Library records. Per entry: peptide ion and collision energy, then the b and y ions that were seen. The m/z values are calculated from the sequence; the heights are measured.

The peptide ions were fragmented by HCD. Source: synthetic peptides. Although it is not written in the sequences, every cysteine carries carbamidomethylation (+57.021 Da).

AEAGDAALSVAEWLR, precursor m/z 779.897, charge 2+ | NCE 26
175.119, 0.100 [y1] | 201.087, 0.310 [b2] | 272.124, 0.120 [b3] | 288.203, 0.080 [y2] | 329.146, 0.050 [b4]
444.173, 0.140 [b5] | 474.282, 0.140 [y3] | 515.210, 0.190 [b6] | 586.247, 0.200 [b7] | 603.325, 0.140 [y4]
674.362, 0.460 [y5] | 679.857, 0.050 [y13^2+] | 699.331, 0.110 [b8] | 744.378, 0.030 [y14^2+] | 773.430, 0.310 [y6]
786.363, 0.050 [b9] | 860.462, 1.000 [y7] | 973.547, 0.800 [y8] | 1044.584, 0.660 [y9] | 1115.621, 0.300 [y10]
1230.648, 0.110 [y11] | 1287.669, 0.190 [y12] | 1358.706, 0.150 [y13]

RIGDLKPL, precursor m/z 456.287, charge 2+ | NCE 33
229.155, 1.000 [y2] | 357.250, 0.010 [y3] | 390.740, 0.130 [b7^2+] | 442.241, 0.500 [b4] | 555.325, 0.140 [b5]
683.420, 0.750 [b6]

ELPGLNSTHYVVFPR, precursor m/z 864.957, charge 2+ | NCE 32
175.119, 0.040 [y1] | 243.134, 0.040 [b2] | 272.172, 0.110 [y2] | 397.208, 0.020 [b4] | 419.240, 0.140 [y3]
459.253, 0.010 [y7^2+] | 510.292, 0.020 [b5] | 518.309, 0.070 [y4] | 610.315, 0.040 [y10^2+] | 617.377, 0.090 [y5]
666.857, 0.030 [y11^2+] | 695.367, 0.070 [y12^2+] | 743.894, 1.000 [y13^2+] | 780.440, 0.100 [y6] | 800.436, 0.050 [y14^2+]
917.499, 0.150 [y7] | 1018.547, 0.070 [y8] | 1105.579, 0.090 [y9] | 1219.622, 0.130 [y10] | 1389.727, 0.050 [y12]
1486.780, 0.100 [y13]

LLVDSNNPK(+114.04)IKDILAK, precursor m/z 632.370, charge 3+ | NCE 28
147.113, 0.030 [y1] | 218.150, 0.040 [y2] | 227.175, 0.280 [b2] | 326.244, 0.020 [b3] | 331.234, 0.020 [y3]
441.271, 0.010 [b4] | 444.318, 0.030 [y4] | 559.345, 0.020 [y5] | 570.361, 0.070 [y9^2+] | 627.382, 0.040 [y10^2+]
684.404, 0.040 [y11^2+] | 687.440, 0.030 [y6] | 727.920, 0.220 [y12^2+] | 785.433, 0.510 [y13^2+] | 800.524, 0.020 [y7]
834.968, 1.000 [y14^2+] | 891.510, 0.130 [y15^2+] | 1139.715, 0.060 [y9] | 1451.785, 0.010 [b12]

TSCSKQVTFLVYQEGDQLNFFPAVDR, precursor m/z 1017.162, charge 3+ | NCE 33
175.119, 0.540 [y1] | 290.146, 0.220 [y2] | 389.214, 0.070 [y3] | 436.150, 0.050 [b4] | 460.251, 0.060 [y4]
520.247, 0.100 [b9^2+] | 557.304, 1.000 [y5] | 564.245, 0.070 [b5] | 576.790, 0.060 [b10^2+] | 692.303, 0.120 [b6]
704.373, 0.440 [y6] | 791.372, 0.130 [b7] | 851.441, 0.270 [y7] | 892.419, 0.110 [b8] | 965.484, 0.410 [y8]
1039.488, 0.150 [b9] | 1078.568, 0.210 [y9] | 1152.572, 0.090 [b10] | 1206.627, 0.120 [y10] | 1251.640, 0.120 [b11]
1321.654, 0.080 [y11] | 1378.675, 0.180 [y12] | 1380.671, 0.060 [b24^2+] | 1507.718, 0.120 [y13]

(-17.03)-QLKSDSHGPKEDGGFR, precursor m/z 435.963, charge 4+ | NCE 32
161.597, 0.010 [y2^2+] | 175.119, 0.130 [y1] | 190.108, 0.010 [y3^2+] | 218.619, 0.010 [y4^2+] | 225.123, 0.020 [b2]
276.132, 0.030 [y5^2+] | 322.187, 0.100 [y2] | 353.218, 0.010 [b3] | 367.181, 0.110 [y10^3+] | 379.209, 0.150 [y3]
390.188, 0.120 [b7^2+] | 396.191, 0.130 [y11^3+] | 397.532, 0.040 [b11^3+] | 404.701, 0.060 [y7^2+] | 418.698, 0.090 [b8^2+]
434.534, 0.010 [y12^3+] | 435.874, 0.090 [b12^3+] | 436.230, 1.000 [y4] | 440.250, 0.060 [b4] | 453.227, 0.110 [y8^2+]
463.544, 0.060 [y13^3+] | 467.225, 0.030 [b9^2+] | 481.738, 0.310 [y9^2+] | 506.243, 0.010 [y14^3+] | 531.272, 0.100 [b10^2+]
550.268, 0.050 [y10^2+] | 551.257, 0.310 [y5] | 555.277, 0.190 [b5] | 593.784, 0.020 [y11^2+] | 595.794, 0.030 [b11^2+]
642.309, 0.070 [b6] | 651.297, 0.020 [y12^2+] | 680.300, 0.140 [y6] | 694.813, 0.030 [y13^2+] | 779.368, 0.030 [b7]
808.395, 0.070 [y7] | 836.390, 0.040 [b8] | 905.448, 0.010 [y8] | 962.469, 0.020 [y9]

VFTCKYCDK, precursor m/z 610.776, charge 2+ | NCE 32
147.113, 0.130 [y1] | 247.144, 0.370 [b2] | 262.140, 0.130 [y2] | 348.192, 0.060 [b3] | 422.170, 0.240 [y3]
437.183, 0.150 [y6^2+] | 487.707, 0.550 [y7^2+] | 561.241, 0.630 [y8^2+] | 585.234, 0.460 [y4] | 636.317, 0.020 [b5]
713.329, 0.290 [y5] | 799.381, 0.040 [b6] | 873.359, 0.400 [y6] | 959.411, 0.020 [b7] | 974.407, 1.000 [y7]
1074.438, 0.030 [b8] | 1121.475, 0.190 [y8]

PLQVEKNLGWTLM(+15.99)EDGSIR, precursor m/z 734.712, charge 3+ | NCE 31
175.119, 0.190 [y1] | 211.144, 0.640 [b2] | 339.203, 0.800 [b3] | 412.184, 0.150 [y7^2+] | 432.257, 0.710 [y4]
438.271, 0.200 [b4] | 468.726, 0.160 [y8^2+] | 547.283, 0.460 [y5] | 567.314, 0.160 [b5] | 583.322, 0.060 [b10^2+]
633.846, 0.160 [b11^2+] | 676.326, 0.850 [y6] | 695.409, 0.170 [b6] | 809.452, 0.060 [b7] | 818.412, 0.080 [y14^2+]
823.361, 1.000 [y7] | 882.933, 0.080 [y15^2+] | 922.536, 0.130 [b8] | 936.445, 0.620 [y8] | 979.557, 0.260 [b9]
996.496, 0.180 [y17^2+] | 1037.493, 0.640 [y9] | 1053.038, 0.160 [y18^2+] | 1165.636, 0.060 [b10] | 1223.573, 0.060 [y10]
1266.684, 0.050 [b11] | 1280.594, 0.250 [y11]

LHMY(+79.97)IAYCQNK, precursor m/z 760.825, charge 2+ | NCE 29
147.113, 0.100 [y1] | 251.150, 0.970 [b2] | 261.156, 0.150 [y2] | 382.191, 0.300 [b3] | 389.214, 0.050 [y3]
549.245, 0.230 [y4] | 625.220, 0.240 [b4] | 635.753, 0.030 [y9^2+] | 704.283, 0.810 [y10^2+] | 712.308, 0.240 [y5]
738.304, 0.170 [b5] | 783.345, 0.250 [y6] | 809.342, 0.270 [b6] | 896.429, 0.180 [y7] | 972.405, 0.220 [b7]
1132.436, 0.070 [b8] | 1139.459, 0.320 [y8] | 1260.494, 0.060 [b9] | 1270.500, 1.000 [y9] | 1374.537, 0.040 [b10]

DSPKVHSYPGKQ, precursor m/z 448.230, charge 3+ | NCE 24
147.076, 0.333 [y1] | 203.066, 0.222 [b2] | 215.126, 0.067 [y4^2+] | 332.193, 0.044 [y3] | 332.674, 0.156 [b6^2+]
376.190, 0.178 [b7^2+] | 429.246, 0.711 [y4] | 457.722, 0.200 [b8^2+] | 522.285, 0.044 [y9^2+] | 534.759, 0.044 [b10^2+]
570.812, 1.000 [y10^2+] | 592.309, 0.089 [y5] | 598.807, 0.244 [b11^2+] | 664.341, 0.089 [b6] | 679.341, 0.133 [y6]
751.373, 0.044 [b7] | 914.437, 0.067 [b8]